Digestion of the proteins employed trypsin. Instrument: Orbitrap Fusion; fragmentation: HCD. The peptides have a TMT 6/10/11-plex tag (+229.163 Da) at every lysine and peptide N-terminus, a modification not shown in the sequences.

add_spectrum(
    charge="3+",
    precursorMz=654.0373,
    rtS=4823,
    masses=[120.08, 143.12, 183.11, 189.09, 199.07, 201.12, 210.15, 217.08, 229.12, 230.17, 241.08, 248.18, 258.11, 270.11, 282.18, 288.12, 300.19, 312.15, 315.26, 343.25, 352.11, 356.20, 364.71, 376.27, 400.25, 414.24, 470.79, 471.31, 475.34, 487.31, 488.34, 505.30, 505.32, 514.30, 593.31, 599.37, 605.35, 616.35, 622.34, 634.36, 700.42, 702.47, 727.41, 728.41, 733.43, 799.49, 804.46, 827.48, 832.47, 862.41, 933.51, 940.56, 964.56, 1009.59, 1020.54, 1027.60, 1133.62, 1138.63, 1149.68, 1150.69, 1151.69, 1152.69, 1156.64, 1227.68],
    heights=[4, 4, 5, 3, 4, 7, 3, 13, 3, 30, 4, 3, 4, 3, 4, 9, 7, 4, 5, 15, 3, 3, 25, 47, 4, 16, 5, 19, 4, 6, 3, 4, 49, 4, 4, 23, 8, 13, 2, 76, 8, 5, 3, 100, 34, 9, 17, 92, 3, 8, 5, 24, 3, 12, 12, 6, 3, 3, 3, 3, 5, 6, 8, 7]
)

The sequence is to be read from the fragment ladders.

The precursor at m/z 654.0373 with charge 3+ has a neutral mass of 1959.090 Da.

With water plus a proton (19.018) as the starting point, the y ladder from the C-terminus reads:
y1 376.27: +357.25 = K(+229.16)
y2 505.32: +129.05 = E
y3 634.36: +129.04 = E
y4 733.43: +99.07 = V
y5 804.46: +71.03 = A
y6 933.51: +129.05 = E
y7 1020.54: +87.03 = S
y8 1133.62: +113.08 = L/I
Remaining mass between the last y ion and MH+: 826.48 = residues left unassigned

Reading from the N-terminal end, the b series starts at a proton (1.007):
b1 343.25: +342.24 = L/I with the terminal +229.16
b2 471.31: +128.06 = Q
b3 599.37: +128.06 = Q
b4 728.41: +129.04 = E
b5 827.48: +99.07 = V
b6 940.56: +113.08 = L/I
b7 1027.60: +87.04 = S
b8 1156.64: +129.04 = E
b9 1227.68: +71.04 = A

The spectrum is assigned to IQQEVISEAVEEK, calculated mass 1959.093 Da. These steps cannot tell L from I.

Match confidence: 99%
Fragment assignments:
| m/z | ion |
|---|---|
| 183.11 | internal IS-H2O |
| 189.09 | internal SE-CO |
| 199.07 | internal SE-H2O |
| 201.12 | internal IS |
| 217.08 | internal SE |
| 229.12 | internal EV |
| 230.17 | tag ion |
| 258.11 | internal QE |
| 270.11 | internal SEA-H2O |
| 282.18 | internal VIS-H2O |
| 288.12 | internal SEA |
| 300.19 | internal VIS |
| 315.26 | a1 |
| 343.25 | b1 |
| 376.27 | y1 |
| 471.31 | b2 |
| 487.31 | y2-H2O |
| 505.32 | y2 |
| 599.37 | b3 |
| 616.35 | y3-H2O |
| 634.36 | y3 |
| 700.42 | a4 |
| 728.41 | b4 |
| 733.43 | y4 |
| 799.49 | a5 |
| 804.46 | y5 |
| 827.48 | b5 |
| 933.51 | y6 |
| 940.56 | b6 |
| 1009.59 | b7-H2O |
| 1020.54 | y7 |
| 1027.60 | b7 |
| 1133.62 | y8 |
| 1138.63 | b8-H2O |
| 1156.64 | b8 |
| 1227.68 | b9 |